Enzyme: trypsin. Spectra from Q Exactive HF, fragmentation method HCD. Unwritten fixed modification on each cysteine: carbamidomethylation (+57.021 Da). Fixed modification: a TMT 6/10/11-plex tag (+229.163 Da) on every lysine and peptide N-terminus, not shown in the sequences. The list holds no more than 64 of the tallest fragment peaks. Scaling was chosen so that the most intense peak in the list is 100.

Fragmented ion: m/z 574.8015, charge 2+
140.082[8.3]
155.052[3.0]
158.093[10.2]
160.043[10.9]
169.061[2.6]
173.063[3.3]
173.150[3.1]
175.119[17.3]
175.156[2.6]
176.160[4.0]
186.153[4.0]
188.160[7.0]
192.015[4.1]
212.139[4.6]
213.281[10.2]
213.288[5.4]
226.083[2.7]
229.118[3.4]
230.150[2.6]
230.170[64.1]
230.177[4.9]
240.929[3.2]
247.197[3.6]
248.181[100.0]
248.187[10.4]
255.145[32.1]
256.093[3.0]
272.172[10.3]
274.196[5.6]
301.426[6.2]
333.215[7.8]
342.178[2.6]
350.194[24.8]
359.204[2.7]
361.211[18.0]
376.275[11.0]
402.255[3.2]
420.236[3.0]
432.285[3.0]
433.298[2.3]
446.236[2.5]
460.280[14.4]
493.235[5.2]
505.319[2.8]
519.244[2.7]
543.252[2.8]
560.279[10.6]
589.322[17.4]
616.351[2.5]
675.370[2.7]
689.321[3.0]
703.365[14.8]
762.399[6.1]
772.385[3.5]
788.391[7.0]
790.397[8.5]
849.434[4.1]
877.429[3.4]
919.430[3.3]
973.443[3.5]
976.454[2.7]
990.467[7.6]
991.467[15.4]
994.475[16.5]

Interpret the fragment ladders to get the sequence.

Precursor record: m/z 574.8015 | charge 2+ | neutral mass 1147.588 Da.

Beginning at water plus a proton (19.018), read the y ions from the C-terminus:
y1 175.119: +156.101 = R
y2 272.172: +97.053 = P
y3 359.204: +87.032 = S
y4 446.236: +87.032 = S
y5 560.279: +114.043 = N
y6 689.321: +129.042 = E
y7 788.391: +99.070 = V
Gap between the last y ion and the whole peptide (MH+): 360.20 = M with the terminal +229.16

b fragments, read from the N-terminus, starting with one proton (1.007):
b1 361.211: +360.204 = M with the terminal +229.16
b2 460.280: +99.069 = V
b3 589.322: +129.042 = E
b4 703.365: +114.043 = N
b5 790.397: +87.032 = S
b6 877.429: +87.032 = S
How far from the last b ion to MH+ minus water? 253.16 = a gap that may be P + R (this step gives no order)

The matched sequence, MVENSSPR, has a theoretical mass of 1147.586 Da.

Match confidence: 0.99
Fragment matches: 158.093 = y1-NH3, 175.119 = y1, 230.170 = cleaved tag, 255.145 = y2-NH3, 272.172 = y2, 333.215 = a1, 342.178 = y3-NH3, 359.204 = y3, 361.211 = b1, 432.285 = a2, 446.236 = y4, 460.280 = b2, 543.252 = y5-NH3, 560.279 = y5, 589.322 = b3, 675.370 = a4, 689.321 = y6, 703.365 = b4, 762.399 = a5, 772.385 = b5-H2O, 788.391 = y7, 790.397 = b5, 849.434 = a6, 877.429 = b6